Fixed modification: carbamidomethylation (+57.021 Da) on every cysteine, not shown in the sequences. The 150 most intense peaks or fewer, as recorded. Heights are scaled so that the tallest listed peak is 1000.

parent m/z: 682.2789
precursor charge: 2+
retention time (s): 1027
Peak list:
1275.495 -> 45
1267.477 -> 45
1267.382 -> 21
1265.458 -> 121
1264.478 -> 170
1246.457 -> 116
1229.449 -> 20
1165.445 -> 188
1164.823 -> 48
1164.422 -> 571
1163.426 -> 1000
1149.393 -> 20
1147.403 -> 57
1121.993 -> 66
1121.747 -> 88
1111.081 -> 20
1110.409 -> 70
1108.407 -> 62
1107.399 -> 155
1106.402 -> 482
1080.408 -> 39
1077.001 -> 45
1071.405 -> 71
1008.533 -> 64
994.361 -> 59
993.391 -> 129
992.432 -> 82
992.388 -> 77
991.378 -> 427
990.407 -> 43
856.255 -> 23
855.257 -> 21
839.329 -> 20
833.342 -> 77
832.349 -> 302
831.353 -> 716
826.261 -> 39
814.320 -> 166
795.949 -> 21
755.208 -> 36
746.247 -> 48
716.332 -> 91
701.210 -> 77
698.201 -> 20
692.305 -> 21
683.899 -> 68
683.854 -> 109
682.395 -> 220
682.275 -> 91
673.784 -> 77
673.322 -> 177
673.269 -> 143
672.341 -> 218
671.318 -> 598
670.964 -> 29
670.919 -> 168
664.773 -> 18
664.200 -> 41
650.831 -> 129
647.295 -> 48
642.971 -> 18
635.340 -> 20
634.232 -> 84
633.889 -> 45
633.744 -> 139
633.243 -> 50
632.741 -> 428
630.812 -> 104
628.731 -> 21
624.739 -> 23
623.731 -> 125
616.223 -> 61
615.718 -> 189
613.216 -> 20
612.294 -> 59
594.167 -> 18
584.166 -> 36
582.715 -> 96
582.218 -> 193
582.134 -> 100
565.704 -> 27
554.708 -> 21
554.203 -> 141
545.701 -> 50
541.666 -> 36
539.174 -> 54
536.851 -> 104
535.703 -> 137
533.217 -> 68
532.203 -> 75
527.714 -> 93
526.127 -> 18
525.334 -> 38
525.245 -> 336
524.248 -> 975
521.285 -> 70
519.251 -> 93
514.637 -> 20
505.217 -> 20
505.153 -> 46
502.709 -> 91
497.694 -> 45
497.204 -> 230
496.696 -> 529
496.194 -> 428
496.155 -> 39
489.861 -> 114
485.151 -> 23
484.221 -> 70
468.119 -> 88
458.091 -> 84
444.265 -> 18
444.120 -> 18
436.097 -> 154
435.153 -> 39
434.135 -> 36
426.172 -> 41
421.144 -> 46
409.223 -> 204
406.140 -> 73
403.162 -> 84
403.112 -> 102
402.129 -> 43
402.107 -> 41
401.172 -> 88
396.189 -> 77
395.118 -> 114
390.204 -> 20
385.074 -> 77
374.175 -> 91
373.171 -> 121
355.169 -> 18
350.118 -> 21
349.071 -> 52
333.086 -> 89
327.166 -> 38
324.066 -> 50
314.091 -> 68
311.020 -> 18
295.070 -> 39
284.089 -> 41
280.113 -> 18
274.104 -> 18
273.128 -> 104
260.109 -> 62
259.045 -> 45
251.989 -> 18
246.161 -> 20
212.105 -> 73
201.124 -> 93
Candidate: VTGDCCFDYAR
ID confidence: very likely
Lower-ranked matches: none
Modifications: only the fixed ones; Formula: C56H82N16O20S2; Calculated monoisotopic mass: 1362.5333 Da; Precursor mass error: +7.3 ppm; Share of listed intensity explained: 54%; Backbone bonds with an ion: 9 of 10; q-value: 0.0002; Precursor neutral mass: 1362.543 Da; Residues the ladder does not order: A10-R11
Annotation: 246.161 y2; 409.223 y3; 524.248 y4; 671.318 y5; 831.353 y6; 991.378 y7; 496.194 y7^2+; 1106.402 y8; 1163.426 y9; 582.218 y9^2+; 1264.478 y10; 632.741 y10^2+; 201.124 b2; 373.171 b4; 814.320 y6-17; 1246.457 y10-18; 623.731 y10-18^2+; 673.269 parent-18^2+; 682.275 parent^2+; 274.104 int TGD; 333.086 int GDC; 434.135 int TGDC; 436.097 int DCC; 497.204 int FDYA; 496.696 y7^2+ iso1; 582.715 y9^2+ iso1; 633.243 y10^2+ iso1; 832.349 y6 iso1; 992.388 y7 iso1; 1107.399 y8 iso1; 1108.407 y8 iso2; 1164.422 y9 iso1

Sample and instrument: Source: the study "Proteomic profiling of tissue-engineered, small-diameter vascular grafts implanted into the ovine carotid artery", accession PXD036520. Sample: Ovis aries. The digesting enzyme was trypsin. Instrument = timsTOF Pro.